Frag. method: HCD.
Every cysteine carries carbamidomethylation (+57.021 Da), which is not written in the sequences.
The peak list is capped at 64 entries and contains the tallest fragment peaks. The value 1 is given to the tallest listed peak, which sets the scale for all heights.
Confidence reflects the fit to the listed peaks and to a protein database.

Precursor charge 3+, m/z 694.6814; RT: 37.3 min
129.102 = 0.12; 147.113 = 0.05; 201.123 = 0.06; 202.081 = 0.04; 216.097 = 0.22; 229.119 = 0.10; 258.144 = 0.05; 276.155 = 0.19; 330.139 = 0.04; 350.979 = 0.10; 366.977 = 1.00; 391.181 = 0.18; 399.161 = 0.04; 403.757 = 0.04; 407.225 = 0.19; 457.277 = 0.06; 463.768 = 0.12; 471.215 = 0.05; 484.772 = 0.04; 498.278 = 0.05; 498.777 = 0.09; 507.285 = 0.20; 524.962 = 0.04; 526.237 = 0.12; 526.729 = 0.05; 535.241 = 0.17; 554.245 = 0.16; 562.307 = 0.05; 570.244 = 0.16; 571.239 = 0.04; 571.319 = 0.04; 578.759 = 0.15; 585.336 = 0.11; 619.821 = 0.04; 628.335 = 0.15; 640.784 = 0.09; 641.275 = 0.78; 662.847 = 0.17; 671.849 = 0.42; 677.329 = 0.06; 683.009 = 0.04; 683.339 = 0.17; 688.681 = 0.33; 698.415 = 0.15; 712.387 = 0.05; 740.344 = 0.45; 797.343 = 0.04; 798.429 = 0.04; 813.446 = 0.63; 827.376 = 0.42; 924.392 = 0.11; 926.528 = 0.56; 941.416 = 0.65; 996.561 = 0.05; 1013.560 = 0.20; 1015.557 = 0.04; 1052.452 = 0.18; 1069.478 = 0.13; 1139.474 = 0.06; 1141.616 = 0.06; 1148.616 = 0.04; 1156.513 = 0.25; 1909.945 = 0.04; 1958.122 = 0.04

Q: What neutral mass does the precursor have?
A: Neutral mass: 2081.022 Da; formula: (m/z − 1.00728) × 3.

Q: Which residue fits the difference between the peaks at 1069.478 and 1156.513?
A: The match is serine (S): gap 87.035, residue mass 87.032.

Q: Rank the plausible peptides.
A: KSLQQLDISQNSVSYDEK, high

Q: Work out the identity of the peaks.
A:
- y1-H2O, 129.102
- y1, 147.113
- internal SL, 201.123
- internal NS, 202.081
- internal SQ, 216.097
- internal LD, 229.119
- y2-H2O, 258.144
- y2, 276.155
- internal SQN, 330.139
- y3, 391.181
- b7++, 407.225
- b4, 457.277
- b8++, 463.768
- y8++, 471.215
- b9-H2O++, 498.278
- b9-NH3++, 498.777
- b9++, 507.285
- y9-H2O++, 526.237
- y9-NH3++, 526.729
- y9++, 535.241
- y4, 554.245
- b10-H2O++, 562.307
- y10-NH3++, 570.244
- b10++, 571.319
- y10++, 578.759
- b5, 585.336
- b11-NH3++, 619.821
- b11++, 628.335
- y5, 641.275
- b12-H2O++, 662.847
- b12++, 671.849
- p-H2O+++, 688.681
- b6, 698.415
- b13-H2O++, 712.387
- y6, 740.344
- b7, 813.446
- y7, 827.376
- y8-NH3, 924.392
- b8, 926.528
- y8, 941.416
- b9, 1013.560
- y9-NH3, 1052.452
- y9, 1069.478
- y10-NH3, 1139.474
- b10, 1141.616
- y10, 1156.513

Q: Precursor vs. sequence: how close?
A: m/z calculated: 694.6832. Resulting error: -2.5 ppm.

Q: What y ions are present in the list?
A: y1, y2, y3, y4, y5, y6, y7, y8, y9 and y10.

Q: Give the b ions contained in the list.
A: b4, b5, b6, b7, b8, b9, b10, b11 and b12.

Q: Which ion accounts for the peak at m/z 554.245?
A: The ion at m/z 554.245 is y4, corresponding to the last 4 residues (YDEK), charge 1+.